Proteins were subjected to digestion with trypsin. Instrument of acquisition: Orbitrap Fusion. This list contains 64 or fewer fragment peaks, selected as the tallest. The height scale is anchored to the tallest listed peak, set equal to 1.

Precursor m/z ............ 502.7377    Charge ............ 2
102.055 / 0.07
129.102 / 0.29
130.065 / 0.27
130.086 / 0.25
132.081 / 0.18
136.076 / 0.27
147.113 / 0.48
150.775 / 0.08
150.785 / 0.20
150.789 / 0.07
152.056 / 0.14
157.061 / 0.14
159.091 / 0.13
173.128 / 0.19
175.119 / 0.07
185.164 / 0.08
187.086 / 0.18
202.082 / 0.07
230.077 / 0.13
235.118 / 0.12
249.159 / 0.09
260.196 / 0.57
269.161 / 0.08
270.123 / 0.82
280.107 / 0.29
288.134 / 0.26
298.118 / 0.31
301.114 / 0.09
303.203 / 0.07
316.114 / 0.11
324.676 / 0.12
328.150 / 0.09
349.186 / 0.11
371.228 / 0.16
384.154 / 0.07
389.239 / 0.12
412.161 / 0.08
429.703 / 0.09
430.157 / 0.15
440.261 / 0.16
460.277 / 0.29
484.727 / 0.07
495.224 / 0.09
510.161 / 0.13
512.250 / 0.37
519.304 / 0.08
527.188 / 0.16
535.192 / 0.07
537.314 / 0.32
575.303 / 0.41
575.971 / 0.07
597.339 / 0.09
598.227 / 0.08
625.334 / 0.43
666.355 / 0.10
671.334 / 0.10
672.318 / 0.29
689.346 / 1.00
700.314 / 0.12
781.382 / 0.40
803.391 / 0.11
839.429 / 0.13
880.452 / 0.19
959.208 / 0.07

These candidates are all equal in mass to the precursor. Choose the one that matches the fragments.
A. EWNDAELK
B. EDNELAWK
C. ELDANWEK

A. Matched b and y ions: 6 for A, 1 for B and 1 for C.

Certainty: 0.99
Assigned peaks: {"147.113": "y1", "260.196": "y2", "389.239": "y3", "460.277": "y4", "575.303": "y5", "689.346": "y6", "129.102": "y1-H2O", "130.086": "y1-NH3", "371.228": "y3-H2O", "671.334": "y6-H2O", "672.318": "y6-NH3", "429.703": "y7-NH3^2", "298.118": "b2-H2O", "412.161": "b3-H2O", "527.188": "b4-H2O", "598.227": "b5-H2O", "102.055": "a1", "288.134": "a2", "301.114": "int. NDA", "316.114": "int. DAE", "430.157": "int. NDAE", "159.091": "imm. W"}
Probable second peptide in the scan: KGYYIVDEPHGVK (3+), giving y3 303.203, b3 349.186, y4 440.261, b4 512.250, y5 537.314, b5 625.334, y6 666.355, y7 781.382, b7 839.429, y8 880.452